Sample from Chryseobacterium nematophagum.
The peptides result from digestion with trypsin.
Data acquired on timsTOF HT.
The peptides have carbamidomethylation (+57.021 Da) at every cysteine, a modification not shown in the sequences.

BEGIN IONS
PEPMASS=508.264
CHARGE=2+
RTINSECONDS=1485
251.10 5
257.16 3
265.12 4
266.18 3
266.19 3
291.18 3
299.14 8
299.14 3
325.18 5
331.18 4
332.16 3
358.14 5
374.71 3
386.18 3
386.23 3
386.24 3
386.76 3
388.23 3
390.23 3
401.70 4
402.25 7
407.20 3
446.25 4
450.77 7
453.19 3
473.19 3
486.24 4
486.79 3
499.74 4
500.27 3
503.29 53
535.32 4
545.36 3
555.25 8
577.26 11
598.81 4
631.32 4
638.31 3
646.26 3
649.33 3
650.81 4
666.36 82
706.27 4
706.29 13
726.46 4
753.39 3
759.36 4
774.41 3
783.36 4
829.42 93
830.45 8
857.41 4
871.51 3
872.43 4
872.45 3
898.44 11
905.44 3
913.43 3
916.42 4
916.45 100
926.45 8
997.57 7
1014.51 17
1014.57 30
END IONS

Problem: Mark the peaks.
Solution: {"251.10": "int SY", "257.16": "y2-NH3+", "265.12": "int YT", "332.16": "b3-H2O+", "402.25": "y3+", "503.29": "y4+", "649.33": "y5-NH3+", "666.36": "y5+", "829.42": "y6+", "898.44": "y7-H2O+", "916.45": "y7+"}

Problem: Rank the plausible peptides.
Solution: VSYYTQVR
Estimated confidence: firm, 99%
Other possibilities: none

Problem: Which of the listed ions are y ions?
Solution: y3, y4, y5, y6 and y7.